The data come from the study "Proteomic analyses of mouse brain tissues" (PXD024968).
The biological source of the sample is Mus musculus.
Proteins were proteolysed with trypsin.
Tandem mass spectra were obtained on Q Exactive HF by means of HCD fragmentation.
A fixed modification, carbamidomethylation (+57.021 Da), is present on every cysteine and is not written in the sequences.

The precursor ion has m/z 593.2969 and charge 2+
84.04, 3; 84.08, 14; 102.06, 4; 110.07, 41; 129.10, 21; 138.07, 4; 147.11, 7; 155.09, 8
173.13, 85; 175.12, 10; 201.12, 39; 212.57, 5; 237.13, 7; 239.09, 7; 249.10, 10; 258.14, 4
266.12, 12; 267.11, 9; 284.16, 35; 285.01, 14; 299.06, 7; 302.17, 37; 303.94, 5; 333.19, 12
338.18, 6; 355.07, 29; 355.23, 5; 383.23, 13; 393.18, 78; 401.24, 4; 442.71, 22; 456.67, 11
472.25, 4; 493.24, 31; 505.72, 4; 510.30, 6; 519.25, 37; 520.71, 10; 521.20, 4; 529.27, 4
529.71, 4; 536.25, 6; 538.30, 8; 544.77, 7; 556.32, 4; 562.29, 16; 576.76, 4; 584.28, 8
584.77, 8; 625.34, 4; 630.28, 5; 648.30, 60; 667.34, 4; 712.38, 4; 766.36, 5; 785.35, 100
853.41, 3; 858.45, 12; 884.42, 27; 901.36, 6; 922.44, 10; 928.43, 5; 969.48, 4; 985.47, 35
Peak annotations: [(175.12, "y1"), (333.19, "y3"), (519.25, "y5"), (648.30, "y6"), (785.35, "y7"), (393.18, "y7^2"), (884.42, "y8"), (442.71, "y8^2"), (985.47, "y9"), (493.24, "y9^2"), (201.12, "b2"), (302.17, "b3"), (401.24, "b4"), (538.30, "b5"), (667.34, "b6"), (853.41, "b8"), (630.28, "y6-H2O"), (284.16, "b3-H2O"), (383.23, "b4-H2O"), (173.13, "a2"), (510.30, "a5"), (584.28, "p-H2O^2"), (237.13, "internal-VH"), (249.10, "internal-HE-H2O"), (267.11, "internal-HE"), (338.18, "internal-TVH"), (84.04, "immonium E-H2O"), (102.06, "immonium E"), (110.07, "immonium H")]
Possible sequences:
  SITVHEGESAR (confidence 99%)
Modifications: none | Molecular formula: C48H80N16O19 | Monoisotopic mass: 1184.5786 Da | Cleavages seen: 7 of 10 | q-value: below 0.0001 | Order not fixed by the main ion series: S1-I2, G7-E8, S9-A10